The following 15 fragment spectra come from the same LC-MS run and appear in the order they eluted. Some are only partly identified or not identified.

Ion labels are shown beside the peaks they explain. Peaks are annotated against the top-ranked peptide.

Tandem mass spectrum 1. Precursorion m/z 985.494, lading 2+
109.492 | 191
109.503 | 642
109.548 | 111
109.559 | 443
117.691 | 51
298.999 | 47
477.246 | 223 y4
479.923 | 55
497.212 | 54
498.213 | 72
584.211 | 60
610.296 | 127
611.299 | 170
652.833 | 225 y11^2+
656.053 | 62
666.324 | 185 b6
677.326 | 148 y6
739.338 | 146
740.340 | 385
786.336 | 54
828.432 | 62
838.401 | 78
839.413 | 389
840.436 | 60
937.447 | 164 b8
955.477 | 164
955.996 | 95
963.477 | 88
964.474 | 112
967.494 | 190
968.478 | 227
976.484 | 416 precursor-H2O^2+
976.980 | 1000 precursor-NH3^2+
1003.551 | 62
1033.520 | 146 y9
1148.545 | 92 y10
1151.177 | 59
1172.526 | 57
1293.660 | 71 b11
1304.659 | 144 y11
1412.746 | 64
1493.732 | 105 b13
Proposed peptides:
1) SVQVHDRDVKEAETNSR: 0.90
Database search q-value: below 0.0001
From protein: Elongation factor Tu, domain 2 (MMP0738, Q6LZ91)
Position in protein: 188-204
Order not shown by the fragments: S1-D6, V9-E11, A12-E13, T14-R17

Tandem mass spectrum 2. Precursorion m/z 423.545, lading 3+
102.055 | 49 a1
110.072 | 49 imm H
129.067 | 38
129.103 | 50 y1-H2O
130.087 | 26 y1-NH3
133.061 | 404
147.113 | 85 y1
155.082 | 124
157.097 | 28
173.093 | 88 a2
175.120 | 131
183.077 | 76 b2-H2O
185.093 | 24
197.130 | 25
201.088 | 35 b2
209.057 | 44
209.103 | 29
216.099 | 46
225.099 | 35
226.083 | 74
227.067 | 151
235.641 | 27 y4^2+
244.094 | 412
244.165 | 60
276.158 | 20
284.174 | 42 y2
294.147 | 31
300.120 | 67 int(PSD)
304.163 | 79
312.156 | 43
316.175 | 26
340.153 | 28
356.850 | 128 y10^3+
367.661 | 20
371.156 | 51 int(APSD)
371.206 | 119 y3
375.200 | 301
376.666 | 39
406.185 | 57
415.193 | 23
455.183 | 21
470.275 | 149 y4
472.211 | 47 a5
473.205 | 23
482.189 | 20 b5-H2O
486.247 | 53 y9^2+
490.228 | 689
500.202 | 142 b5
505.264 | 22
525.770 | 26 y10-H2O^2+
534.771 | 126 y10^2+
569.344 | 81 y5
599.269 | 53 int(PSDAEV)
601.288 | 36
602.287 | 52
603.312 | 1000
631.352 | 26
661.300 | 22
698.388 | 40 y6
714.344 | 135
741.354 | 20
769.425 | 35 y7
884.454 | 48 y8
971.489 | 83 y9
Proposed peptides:
1) EAPSDAEVVSHK: 0.99
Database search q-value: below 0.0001
From protein: Proline--tRNA ligase (proS, Q72CD8)
Position in protein: 13-24
Order not shown by the fragments: E1-A2

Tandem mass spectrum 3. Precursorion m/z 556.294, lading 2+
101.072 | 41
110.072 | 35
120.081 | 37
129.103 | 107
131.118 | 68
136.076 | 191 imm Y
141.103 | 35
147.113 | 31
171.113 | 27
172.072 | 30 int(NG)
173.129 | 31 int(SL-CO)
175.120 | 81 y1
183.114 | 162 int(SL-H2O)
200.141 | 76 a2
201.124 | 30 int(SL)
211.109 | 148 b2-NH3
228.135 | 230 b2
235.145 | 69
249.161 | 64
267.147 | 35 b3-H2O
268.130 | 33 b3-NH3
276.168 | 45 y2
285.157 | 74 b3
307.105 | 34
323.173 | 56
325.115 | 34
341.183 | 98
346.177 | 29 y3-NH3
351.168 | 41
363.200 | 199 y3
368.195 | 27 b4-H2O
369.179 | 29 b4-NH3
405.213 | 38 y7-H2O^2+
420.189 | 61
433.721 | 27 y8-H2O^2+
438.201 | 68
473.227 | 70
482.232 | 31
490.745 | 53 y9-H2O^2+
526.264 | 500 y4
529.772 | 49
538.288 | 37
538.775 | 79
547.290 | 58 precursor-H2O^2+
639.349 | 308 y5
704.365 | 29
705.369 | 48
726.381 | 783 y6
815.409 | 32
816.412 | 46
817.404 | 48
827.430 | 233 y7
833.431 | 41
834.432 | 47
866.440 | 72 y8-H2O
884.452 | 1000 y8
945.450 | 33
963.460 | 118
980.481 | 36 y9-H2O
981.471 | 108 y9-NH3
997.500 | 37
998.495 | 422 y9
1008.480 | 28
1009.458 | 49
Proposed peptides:
1) LNGTSLYSTR: 0.99
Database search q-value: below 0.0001
From protein: Arginine--tRNA ligase (argS, Q6LYG5)
Position in protein: 305-314
Order not shown by the fragments: none

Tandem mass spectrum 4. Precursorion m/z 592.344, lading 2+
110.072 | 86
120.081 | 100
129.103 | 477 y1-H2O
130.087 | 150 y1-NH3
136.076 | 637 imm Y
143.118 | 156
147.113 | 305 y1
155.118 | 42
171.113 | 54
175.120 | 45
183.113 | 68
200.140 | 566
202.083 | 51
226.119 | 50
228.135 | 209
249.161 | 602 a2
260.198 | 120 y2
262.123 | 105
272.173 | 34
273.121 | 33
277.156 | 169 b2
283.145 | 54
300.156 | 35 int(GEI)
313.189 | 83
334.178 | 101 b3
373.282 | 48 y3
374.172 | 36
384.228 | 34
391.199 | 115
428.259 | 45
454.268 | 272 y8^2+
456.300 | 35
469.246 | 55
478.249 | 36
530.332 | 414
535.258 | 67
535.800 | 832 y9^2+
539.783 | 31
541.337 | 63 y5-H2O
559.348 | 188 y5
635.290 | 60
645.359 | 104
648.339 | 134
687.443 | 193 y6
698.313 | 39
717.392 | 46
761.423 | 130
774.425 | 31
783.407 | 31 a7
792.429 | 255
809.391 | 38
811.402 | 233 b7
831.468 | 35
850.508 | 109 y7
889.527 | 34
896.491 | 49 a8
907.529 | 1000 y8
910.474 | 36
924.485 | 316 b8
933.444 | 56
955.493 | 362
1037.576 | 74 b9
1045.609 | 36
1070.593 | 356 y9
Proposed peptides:
1) IYGYKGEILK: 0.99
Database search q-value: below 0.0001
From protein: ABC transporter ATP binding protein family member (MMP0167, Q6M0V1)
Position in protein: 103-112
Order not shown by the fragments: G6-E7
Likely interfering peptide: NLYFDPSKAK [z=2] - 228.135 [b2], 391.199 [b3], 530.332 [y5], 645.359 [y6], 792.429 [y7], 955.493 [y8]

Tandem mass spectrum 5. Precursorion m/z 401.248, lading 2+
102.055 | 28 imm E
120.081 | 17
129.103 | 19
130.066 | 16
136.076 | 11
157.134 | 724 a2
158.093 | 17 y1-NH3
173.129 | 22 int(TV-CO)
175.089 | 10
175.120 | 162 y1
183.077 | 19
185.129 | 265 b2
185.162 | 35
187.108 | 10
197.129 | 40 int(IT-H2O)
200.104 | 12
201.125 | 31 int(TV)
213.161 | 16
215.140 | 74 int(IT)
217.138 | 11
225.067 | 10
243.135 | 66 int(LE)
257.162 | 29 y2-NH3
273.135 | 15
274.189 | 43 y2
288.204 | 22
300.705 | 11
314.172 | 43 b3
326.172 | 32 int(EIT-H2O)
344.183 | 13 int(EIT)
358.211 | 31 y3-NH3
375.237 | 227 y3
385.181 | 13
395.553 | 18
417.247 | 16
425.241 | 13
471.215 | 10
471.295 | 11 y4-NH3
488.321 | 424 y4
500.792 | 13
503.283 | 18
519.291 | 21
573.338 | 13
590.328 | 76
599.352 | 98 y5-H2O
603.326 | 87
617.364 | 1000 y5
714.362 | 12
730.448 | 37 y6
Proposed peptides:
1) ALEITVR: 0.99
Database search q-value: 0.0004
From protein: Lipoprotein, putative (DVU_2428, Q729C3)
Position in protein: 109-115
Order not shown by the fragments: none

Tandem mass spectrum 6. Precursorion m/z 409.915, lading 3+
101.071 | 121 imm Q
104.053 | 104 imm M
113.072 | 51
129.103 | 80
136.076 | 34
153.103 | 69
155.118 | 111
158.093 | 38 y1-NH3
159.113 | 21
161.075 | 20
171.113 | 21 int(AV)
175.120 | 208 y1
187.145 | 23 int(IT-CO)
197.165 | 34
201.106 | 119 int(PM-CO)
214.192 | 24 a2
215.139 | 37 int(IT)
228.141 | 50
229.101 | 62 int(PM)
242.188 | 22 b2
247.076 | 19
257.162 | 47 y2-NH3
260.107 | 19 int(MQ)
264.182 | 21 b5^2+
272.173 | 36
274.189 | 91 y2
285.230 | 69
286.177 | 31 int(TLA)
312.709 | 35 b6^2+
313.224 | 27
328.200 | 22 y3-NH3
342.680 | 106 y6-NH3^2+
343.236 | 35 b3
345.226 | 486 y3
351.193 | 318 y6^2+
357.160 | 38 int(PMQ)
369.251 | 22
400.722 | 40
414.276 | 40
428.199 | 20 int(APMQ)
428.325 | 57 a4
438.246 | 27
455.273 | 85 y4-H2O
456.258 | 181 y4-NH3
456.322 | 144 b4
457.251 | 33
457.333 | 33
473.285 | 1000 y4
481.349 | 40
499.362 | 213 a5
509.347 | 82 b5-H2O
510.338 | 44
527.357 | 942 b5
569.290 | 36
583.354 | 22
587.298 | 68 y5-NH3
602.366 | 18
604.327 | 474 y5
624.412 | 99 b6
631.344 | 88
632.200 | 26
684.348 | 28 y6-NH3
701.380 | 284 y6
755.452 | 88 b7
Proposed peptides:
1) KITLAPMQAVR: 0.99
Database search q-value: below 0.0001
From protein: CDC48 cell division cycle protein family member (MMP0176, Q6M0U2)
Position in protein: 92-102
Order not shown by the fragments: K1-I2

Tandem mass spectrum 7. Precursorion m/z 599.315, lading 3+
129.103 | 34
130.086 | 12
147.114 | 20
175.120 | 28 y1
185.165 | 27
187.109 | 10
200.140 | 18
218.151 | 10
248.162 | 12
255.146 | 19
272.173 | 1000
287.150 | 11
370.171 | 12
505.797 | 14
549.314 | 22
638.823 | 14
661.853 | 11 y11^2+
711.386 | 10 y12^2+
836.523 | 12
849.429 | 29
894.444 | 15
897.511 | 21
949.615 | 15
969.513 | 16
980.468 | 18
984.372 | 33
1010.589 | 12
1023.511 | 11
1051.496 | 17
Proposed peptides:
1) M[+15.9949]QVVTSTDIKEYPLR: 0.60
2) something else: 0.40

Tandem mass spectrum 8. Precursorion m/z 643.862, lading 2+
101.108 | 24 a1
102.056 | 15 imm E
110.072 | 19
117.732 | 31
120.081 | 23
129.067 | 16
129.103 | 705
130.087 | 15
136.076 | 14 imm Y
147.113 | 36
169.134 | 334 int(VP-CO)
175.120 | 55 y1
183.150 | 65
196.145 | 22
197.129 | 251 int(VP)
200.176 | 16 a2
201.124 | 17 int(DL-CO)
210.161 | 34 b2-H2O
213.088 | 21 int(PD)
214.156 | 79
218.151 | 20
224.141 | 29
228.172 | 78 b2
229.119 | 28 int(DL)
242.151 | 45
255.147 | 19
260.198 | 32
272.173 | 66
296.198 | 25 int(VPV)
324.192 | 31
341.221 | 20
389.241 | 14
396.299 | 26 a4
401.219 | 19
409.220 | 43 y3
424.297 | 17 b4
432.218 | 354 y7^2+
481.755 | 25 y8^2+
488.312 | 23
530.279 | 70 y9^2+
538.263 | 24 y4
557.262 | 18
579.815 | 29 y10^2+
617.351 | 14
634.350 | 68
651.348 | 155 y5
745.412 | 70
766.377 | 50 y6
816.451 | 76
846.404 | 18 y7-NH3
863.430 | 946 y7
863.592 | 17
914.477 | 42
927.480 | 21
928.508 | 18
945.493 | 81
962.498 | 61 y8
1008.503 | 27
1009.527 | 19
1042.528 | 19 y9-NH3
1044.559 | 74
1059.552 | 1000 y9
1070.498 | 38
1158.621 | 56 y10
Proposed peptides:
1) KVPVPDLEAYR: 0.99
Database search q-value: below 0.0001
From protein: Phosphoenolpyruvate synthase (DVU_1833, Q72B07)
Position in protein: 376-386
Order not shown by the fragments: A9-Y10
Likely interfering peptide: QLVEAGAEVEIK [z=2] - 147.113 [y1], 242.151 [b2], 260.198 [y2], 341.221 [b3], 389.241 [y3], 488.312 [y4], 617.351 [y5], 745.412 [y7], 816.451 [y8], 945.493 [y9], 1044.559 [y10]

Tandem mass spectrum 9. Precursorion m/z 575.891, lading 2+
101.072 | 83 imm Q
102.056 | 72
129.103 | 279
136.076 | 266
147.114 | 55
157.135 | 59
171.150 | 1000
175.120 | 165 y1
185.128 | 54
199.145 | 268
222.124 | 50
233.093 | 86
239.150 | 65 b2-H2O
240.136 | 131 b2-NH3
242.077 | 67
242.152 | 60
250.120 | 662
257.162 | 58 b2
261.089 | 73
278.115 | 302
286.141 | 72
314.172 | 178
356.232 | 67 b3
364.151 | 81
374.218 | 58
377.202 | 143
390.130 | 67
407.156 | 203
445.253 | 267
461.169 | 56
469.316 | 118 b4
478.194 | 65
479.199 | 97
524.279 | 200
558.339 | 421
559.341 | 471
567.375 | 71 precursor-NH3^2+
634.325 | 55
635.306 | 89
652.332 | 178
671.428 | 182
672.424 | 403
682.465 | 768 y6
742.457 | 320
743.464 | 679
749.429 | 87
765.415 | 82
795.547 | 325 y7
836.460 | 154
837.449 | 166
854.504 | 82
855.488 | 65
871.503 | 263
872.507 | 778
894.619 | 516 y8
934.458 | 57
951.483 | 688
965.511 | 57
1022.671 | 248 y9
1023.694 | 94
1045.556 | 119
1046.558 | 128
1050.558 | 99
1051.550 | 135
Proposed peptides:
1) KQVLPAIIIR: 0.99
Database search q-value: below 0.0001
From protein: Large ribosomal subunit protein uL14 (rpl14, Q6LXE3)
Position in protein: 66-75
Order not shown by the fragments: P5-I9
Likely interfering peptide: NYEAILAQAR [z=2] - 278.115 [b2], 374.218 [y3], 407.156 [b3], 445.253 [y4], 478.194 [b4], 558.339 [y5], 671.428 [y6], 742.457 [y7], 871.503 [y8]

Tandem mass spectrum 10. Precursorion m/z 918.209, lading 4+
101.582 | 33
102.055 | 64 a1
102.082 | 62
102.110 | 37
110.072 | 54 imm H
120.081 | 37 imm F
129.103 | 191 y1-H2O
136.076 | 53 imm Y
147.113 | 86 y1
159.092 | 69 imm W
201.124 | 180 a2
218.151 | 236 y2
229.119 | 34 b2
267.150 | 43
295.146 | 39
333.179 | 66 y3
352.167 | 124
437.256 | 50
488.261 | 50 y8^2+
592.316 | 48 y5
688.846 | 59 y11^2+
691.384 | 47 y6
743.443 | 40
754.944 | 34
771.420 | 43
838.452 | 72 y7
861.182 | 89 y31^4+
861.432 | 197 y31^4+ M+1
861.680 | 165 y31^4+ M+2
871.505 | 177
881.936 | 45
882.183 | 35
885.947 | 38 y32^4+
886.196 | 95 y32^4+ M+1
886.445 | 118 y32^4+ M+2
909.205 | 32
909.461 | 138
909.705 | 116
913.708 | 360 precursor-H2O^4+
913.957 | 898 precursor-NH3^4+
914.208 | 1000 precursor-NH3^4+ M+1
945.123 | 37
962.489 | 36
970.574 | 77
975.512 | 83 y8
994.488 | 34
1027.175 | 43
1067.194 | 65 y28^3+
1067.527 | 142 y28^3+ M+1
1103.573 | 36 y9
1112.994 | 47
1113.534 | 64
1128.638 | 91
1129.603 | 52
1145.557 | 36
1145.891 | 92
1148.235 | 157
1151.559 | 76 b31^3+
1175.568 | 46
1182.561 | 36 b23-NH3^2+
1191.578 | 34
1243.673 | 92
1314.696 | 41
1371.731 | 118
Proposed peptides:
1) EVGGKDEAIVVISRDTSSGTYESWQHFVMKDAK: 0.90
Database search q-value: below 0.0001
From protein: Phosphate-binding protein (pstS, Q728X5)
Position in protein: 138-170
Order not shown by the fragments: G3-K5, D6-E22, S23-W24, M29-K30

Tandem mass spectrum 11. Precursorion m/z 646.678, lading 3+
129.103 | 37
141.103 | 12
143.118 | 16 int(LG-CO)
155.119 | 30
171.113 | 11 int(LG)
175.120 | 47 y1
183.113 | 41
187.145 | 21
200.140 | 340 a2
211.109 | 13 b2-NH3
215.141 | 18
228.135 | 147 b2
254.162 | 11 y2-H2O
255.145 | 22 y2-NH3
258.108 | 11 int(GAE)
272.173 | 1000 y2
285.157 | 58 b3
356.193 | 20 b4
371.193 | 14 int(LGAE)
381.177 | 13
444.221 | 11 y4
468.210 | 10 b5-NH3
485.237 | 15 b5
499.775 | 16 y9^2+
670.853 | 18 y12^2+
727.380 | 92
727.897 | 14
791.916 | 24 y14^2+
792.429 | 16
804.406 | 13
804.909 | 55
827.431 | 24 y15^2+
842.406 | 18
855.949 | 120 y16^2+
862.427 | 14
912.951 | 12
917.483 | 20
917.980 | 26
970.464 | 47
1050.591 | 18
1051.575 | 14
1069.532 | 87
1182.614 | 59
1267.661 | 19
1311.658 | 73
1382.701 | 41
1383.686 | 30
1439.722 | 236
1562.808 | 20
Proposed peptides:
1) NLGAEIVQDGLRIDGDPR: 0.99
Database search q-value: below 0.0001
From protein: Flavodoxin (DVU_2680, P00323)
Position in protein: 114-131
Order not shown by the fragments: N1-L2, V7-D9, G10-D14, G15-D16

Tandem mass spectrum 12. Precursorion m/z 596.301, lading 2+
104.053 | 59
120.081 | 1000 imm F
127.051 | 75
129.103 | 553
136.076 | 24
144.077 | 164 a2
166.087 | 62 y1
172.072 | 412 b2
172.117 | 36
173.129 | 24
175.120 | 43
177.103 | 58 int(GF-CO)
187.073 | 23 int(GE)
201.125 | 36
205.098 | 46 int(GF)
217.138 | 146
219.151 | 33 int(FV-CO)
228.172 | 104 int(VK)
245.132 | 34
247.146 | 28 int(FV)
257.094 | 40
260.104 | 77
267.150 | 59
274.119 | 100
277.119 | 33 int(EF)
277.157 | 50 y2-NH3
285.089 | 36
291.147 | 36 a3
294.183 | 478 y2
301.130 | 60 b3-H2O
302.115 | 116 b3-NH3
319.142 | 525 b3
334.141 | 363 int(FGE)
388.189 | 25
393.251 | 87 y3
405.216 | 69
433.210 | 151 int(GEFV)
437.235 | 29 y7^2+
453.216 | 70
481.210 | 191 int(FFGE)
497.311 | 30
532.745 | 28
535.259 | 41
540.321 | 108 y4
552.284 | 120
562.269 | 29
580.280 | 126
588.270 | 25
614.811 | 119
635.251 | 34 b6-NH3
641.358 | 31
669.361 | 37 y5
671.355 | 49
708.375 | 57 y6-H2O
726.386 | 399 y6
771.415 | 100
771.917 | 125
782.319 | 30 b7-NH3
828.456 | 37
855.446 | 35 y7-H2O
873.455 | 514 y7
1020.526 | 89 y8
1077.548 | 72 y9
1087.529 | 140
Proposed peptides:
1) NGFFGEFVKF: 0.99
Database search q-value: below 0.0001
From protein: Tungsten containing formylmethanofruran dehydrogenase subunit C-related protein (MMP0070, Q6M147)
Position in protein: 303-312
Order not shown by the fragments: none

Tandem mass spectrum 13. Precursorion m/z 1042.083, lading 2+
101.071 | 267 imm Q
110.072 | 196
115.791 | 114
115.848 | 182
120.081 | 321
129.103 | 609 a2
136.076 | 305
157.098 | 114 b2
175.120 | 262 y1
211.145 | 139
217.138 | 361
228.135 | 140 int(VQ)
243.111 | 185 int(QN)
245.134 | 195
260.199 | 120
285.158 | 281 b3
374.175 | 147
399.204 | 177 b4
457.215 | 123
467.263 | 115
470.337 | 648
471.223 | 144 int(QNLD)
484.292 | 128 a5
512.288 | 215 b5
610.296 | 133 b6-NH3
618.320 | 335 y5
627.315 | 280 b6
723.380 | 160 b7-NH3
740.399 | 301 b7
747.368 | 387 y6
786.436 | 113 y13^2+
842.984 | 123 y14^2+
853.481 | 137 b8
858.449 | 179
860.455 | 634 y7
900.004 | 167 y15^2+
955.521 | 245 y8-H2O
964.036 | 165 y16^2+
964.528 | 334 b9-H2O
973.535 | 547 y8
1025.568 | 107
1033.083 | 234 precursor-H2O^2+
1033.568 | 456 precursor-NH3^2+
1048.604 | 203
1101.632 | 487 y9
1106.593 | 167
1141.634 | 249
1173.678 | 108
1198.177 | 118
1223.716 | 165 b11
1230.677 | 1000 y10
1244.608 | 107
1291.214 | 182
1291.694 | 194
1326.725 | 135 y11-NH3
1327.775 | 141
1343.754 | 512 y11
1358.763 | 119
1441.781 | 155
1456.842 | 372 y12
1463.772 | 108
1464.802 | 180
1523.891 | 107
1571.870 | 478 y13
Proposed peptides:
1) GVQNLDLIEKIIENEVTR: 0.99
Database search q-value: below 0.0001
From protein: Glutamyl-tRNA(Gln) amidotransferase subunit E (gatE, Q6LXT2)
Position in protein: 241-258
Order not shown by the fragments: G1-V2, N14-T17

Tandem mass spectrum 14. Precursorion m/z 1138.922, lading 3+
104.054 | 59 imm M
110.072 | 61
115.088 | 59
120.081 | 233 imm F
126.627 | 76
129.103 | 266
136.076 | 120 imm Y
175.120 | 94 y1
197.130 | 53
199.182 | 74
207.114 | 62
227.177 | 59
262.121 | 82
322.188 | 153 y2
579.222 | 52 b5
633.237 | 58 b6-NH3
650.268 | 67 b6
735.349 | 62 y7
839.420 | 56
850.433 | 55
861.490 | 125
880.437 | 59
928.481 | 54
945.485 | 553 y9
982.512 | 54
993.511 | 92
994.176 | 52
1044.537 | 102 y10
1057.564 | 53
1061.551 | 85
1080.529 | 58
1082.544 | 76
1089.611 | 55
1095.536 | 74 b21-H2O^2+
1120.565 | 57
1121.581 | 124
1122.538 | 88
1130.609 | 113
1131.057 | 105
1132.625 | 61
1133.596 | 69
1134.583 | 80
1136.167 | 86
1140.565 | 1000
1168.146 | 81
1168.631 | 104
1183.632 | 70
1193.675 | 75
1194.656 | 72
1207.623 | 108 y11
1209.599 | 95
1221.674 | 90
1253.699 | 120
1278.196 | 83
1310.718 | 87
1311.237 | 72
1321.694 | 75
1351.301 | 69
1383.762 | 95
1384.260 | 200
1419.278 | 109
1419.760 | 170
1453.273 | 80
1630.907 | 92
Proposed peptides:
1) ADFNMAFNGLASTLGM[+15.9949]KPVLLYVPIGGPSDFR: 0.90
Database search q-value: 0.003
From protein: Elongation factor G (DVU_0881, Q72DP8)
Position in protein: 140-171
Order not shown by the fragments: A1-M5, F7-L21, P24-I25, G26-D30

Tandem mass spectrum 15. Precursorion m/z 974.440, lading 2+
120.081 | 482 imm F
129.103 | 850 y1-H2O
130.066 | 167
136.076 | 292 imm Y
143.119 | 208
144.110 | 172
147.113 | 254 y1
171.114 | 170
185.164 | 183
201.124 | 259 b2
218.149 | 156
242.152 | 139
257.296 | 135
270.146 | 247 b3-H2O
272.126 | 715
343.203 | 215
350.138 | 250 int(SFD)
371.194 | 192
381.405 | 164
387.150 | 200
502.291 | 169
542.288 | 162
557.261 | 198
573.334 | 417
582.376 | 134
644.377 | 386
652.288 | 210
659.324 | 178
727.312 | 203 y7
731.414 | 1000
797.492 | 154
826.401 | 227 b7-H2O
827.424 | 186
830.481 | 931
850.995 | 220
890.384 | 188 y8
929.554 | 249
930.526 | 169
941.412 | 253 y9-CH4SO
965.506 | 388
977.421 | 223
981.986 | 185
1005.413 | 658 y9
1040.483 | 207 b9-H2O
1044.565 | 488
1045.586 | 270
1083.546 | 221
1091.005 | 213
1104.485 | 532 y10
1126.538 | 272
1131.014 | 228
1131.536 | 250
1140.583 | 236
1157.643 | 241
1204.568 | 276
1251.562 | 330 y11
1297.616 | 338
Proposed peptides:
1) ISSFDFFVDYSGSM[+15.9949]AMK: 0.50
2) ISSFDFFVDYSGSMAM[+15.9949]K: 0.40
Positional isomers that this scan does not fully resolve.
From protein: OmpA family protein (DVU_1422, Q72C62)
Position in protein: 47-63

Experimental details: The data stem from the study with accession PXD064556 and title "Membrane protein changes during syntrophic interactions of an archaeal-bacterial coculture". Species listed for the study: Nitratidesulfovibrio vulgaris str. Hildenborough and Methanococcus maripaludis S2. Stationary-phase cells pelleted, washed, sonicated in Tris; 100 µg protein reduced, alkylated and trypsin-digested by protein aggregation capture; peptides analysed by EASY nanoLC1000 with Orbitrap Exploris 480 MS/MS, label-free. Experimental condition: material: whole cells; medium: CCMA medium, anaerobic, 37 °C; time: stationary phase. Proteolysis was carried out with trypsin. The measurements used Orbitrap Exploris 480 as the mass spectrometer and HCD for fragmentation.